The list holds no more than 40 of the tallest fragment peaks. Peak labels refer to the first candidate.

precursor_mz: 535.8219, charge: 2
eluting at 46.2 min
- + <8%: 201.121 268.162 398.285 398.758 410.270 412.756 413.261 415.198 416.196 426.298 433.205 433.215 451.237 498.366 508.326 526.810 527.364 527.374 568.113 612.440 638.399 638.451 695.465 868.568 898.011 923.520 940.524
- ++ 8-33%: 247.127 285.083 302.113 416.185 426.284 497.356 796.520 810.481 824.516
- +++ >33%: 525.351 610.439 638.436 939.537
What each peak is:
247.127 y2
433.205 y3
426.284 b4
525.351 b5
638.436 b6
824.516 b7
412.756 b7 2+
939.537 b8
415.198 y3-H2O
508.326 b5-NH3
398.285 a4
497.356 a5
610.439 a6
796.520 a7
526.810 precursor-H2O 2+
302.113 WD internal
Assignment: RGLVVIWDL 0.99
PTMs: none | Elemental formula: C51H83N13O12 | Precursor error: +0.8 ppm | Matched intensity: 81% | Measured neutral mass: 1069.629 Da

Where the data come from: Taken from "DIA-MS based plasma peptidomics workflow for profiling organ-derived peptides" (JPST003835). The sample originates from Mus musculus. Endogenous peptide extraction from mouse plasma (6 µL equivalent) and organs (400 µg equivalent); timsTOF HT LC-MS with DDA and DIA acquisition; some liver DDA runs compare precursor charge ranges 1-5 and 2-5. Recorded for this sample: material: plasma; extract: endogenous peptide extract. No enzymatic digestion preceded the measurement of these peptides. Mass spectrometer: timsTOF HT.